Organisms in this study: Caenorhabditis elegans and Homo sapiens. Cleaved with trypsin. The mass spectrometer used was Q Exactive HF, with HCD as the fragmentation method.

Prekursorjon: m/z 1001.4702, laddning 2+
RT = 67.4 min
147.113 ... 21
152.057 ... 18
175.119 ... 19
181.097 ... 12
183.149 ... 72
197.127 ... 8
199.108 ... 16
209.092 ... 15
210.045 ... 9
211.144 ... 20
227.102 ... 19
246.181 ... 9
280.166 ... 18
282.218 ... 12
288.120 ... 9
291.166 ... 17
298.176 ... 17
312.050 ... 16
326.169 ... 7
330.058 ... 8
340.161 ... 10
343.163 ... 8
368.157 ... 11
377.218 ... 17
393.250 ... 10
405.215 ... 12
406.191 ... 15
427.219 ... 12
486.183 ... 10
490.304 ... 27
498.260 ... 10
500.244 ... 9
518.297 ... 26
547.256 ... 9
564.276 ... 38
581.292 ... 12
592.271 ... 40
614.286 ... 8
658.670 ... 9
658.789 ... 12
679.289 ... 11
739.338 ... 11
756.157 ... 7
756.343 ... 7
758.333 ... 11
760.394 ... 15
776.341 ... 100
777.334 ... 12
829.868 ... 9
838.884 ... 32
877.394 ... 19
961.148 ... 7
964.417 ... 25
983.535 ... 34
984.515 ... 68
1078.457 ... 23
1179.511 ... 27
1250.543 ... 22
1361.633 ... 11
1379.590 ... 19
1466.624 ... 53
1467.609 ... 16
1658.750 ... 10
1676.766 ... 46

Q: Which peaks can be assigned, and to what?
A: 147.113 (y1+); 183.149 (internal PI-CO); 197.127 (internal PV); 199.108 (a2+); 209.092 (b2-H2O+); 211.144 (internal PI); 227.102 (b2+); 288.120 (internal SEA); 291.166 (y3+); 298.176 (a3+); 326.169 (b3+); 343.163 (internal TPSG); 405.215 (b4-H2O+); 406.191 (y4+); 427.219 (internal PISE); 486.183 (internal PSGED); 518.297 (b5-H2O+); 679.289 (y7+); 758.333 (y8-H2O+); 776.341 (y8+); 829.868 (y17-H2O++); 838.884 (y17++); 877.394 (y9+); 964.417 (y10+); 1078.457 (y11+); 1179.511 (y12+); 1250.543 (y13+); 1379.590 (y14+); 1466.624 (y15+); 1658.750 (y17-H2O+); 1676.766 (y17+)

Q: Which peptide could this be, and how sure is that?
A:
  EPVPISEATNSTPSGEDGSK, near certain

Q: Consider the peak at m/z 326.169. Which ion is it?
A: The peak at m/z 326.169 comes from b3+, that is, the first 3 residues (EPV), charge 1+.

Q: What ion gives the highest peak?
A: At m/z 776.341: y8+, corresponding to the last 8 residues (PSGEDGSK), charge 1+.

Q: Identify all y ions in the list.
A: y1, y3, y4, y7, y8, y9, y10, y11, y12, y13, y14, y15 and y17.